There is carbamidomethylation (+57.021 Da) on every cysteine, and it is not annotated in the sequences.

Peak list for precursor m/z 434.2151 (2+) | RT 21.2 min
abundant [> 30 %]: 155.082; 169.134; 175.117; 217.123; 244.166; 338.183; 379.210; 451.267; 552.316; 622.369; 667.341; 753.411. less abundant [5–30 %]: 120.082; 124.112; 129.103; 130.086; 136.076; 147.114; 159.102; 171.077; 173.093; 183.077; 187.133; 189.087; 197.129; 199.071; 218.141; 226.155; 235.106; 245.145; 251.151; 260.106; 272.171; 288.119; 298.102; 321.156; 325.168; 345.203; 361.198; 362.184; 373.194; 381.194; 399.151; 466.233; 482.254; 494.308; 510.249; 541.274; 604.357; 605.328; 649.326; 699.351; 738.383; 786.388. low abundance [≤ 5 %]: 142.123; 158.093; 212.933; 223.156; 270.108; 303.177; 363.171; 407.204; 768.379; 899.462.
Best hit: EADTIYR
Reliability: 0.99
Modifications: none | Elemental formula: C37H58N10O14 | Monoisotopic mass: 866.4134 Da | Error: +2.6 ppm | Bonds covered: 6 of 6 | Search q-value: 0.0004 | From protein: DNA-binding response regulator (BruAb1_0631, Q57EC8) | Organism: Brucella abortus | Measured neutral mass: 866.416 Da | Residues whose order the peaks leave open: none
Explained peaks:
Y immonium	136.076
y1-NH3	158.093
a2	173.093
y1	175.117
b2-H2O	183.077
a3	288.119
b3-H2O	298.102
y2-NH3	321.156
y5-H2O(2+)	325.168
y2	338.183
b4-H2O	399.151
y3	451.267
y4	552.316
y5-H2O	649.326
y5	667.341
y6	738.383

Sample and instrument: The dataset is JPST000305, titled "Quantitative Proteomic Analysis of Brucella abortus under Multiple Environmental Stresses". Sample origin: Brucella abortus. Sample details: strain: 104-M; material: cells. Enzyme used for proteolysis: trypsin. The spectra were recorded on Q Exactive.